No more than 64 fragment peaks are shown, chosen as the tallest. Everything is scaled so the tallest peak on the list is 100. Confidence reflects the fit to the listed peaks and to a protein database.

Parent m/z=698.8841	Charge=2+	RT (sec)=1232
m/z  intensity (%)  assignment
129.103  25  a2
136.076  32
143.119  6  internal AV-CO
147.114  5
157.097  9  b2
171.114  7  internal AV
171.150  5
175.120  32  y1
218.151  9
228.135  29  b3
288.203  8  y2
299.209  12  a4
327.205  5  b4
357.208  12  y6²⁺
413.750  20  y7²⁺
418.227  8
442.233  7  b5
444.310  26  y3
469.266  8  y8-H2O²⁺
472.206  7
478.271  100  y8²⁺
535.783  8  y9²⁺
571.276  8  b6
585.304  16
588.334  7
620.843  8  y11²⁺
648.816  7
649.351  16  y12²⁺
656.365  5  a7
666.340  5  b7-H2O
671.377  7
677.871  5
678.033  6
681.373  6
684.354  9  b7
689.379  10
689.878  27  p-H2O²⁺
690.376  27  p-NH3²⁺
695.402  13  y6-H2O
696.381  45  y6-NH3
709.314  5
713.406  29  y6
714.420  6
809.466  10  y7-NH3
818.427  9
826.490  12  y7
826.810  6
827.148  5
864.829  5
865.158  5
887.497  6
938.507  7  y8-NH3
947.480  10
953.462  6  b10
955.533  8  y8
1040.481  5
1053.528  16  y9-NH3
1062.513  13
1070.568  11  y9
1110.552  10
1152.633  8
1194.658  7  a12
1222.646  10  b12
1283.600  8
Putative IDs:
  VGAVDELPGDRLR: firm, 99%
Modified residues: none; Formula: C59H101N19O20; Calculated mass: 1395.7470 Da; Precursor error: +4.7 ppm; Explained intensity: 72%; Bonds covered: 10 of 12; Neutral mass: 1395.754 Da

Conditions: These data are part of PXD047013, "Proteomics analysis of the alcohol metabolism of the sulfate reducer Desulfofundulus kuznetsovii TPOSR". Sample from Desulfofundulus sp. TPOSR. Sample details: strain: TPOSR (DSM 110707); genome: GCF_011393055.1; material: cells; treatment: lactate (20 mM) as electron donor; time: mid-exponential phase. The digestion used trypsin. Instrument and fragmentation method: Orbitrap Exploris 480, HCD.